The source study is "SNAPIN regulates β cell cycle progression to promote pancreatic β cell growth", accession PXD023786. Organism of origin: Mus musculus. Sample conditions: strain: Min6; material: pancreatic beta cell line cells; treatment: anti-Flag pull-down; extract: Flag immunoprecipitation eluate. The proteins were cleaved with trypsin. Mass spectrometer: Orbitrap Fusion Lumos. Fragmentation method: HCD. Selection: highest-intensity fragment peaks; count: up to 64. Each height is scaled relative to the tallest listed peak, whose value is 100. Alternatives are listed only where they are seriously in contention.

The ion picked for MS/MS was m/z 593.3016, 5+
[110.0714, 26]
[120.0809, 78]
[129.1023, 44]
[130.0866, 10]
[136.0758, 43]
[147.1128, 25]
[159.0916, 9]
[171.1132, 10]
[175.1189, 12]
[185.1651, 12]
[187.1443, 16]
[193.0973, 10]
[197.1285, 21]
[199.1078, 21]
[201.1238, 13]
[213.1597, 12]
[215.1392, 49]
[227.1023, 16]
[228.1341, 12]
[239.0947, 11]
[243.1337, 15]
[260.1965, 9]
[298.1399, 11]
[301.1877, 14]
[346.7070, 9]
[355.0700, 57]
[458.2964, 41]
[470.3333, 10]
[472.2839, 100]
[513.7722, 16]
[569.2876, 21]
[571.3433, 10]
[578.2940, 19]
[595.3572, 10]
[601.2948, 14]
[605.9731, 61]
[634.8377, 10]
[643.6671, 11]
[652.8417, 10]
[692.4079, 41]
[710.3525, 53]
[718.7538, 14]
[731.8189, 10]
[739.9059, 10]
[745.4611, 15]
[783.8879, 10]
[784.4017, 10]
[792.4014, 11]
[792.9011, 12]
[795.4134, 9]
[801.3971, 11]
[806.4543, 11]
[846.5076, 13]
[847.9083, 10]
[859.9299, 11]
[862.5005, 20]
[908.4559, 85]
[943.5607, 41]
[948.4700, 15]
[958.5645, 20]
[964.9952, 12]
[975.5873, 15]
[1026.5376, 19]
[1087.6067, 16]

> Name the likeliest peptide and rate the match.
KVETIDDFKVEDFQIEGYNPHPTIK (firm, 99%)

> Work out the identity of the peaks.
110.07 (imm. H); 120.08 (imm. F); 129.10 (y1-H2O); 130.09 (y1-NH3); 136.08 (imm. Y); 147.11 (y1); 260.20 (y2); 346.71 (y6++); 458.30 (y4); 513.77 (y9++); 569.29 (y10-H2O++); 571.34 (b5); 578.29 (y10++); 595.36 (y5); 634.84 (y11++); 652.84 (b11++); 692.41 (y6); 710.35 (b12++); 783.89 (b13++); 801.40 (b7); 806.45 (y7); 847.91 (b14++); 948.47 (b8); 1026.54 (y9)

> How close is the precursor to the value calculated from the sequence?
The m/z should be 593.3025 in theory, so the error is -1.5 ppm.

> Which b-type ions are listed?
b5, b7, b8, b11, b12, b13 and b14.

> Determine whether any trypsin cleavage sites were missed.
2 missed: after K1 and K9.